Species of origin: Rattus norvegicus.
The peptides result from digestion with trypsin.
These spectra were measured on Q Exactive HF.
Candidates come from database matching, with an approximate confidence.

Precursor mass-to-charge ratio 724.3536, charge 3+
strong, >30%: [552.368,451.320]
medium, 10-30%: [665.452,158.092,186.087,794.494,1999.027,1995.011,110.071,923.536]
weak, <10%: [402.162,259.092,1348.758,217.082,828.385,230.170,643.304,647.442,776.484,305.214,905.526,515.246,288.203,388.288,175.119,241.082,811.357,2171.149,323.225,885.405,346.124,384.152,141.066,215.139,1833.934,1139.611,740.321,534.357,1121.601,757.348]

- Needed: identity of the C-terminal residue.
  Lysine, symbol K.

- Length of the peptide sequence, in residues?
  Peptide length = 17 residues.

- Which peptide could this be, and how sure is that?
    NATDLQNSGMSEEELTK[TMTpro] (0.99)

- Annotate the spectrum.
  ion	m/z
a2	158.092
b2	186.087
int LT	215.139
int TD	217.082
int EE-H2O	241.082
int EE	259.092
whole tag	305.214
int SEE	346.124
b4-H2O	384.152
b4	402.162
y1	451.320
b5	515.246
y2-H2O	534.357
y2	552.368
b6	643.304
y3-H2O	647.442
y3	665.452
b7-NH3	740.321
b7	757.348
y4-H2O	776.484
y4	794.494
y5-H2O	905.526
y5	923.536
y7-H2O	1121.601
y7	1139.611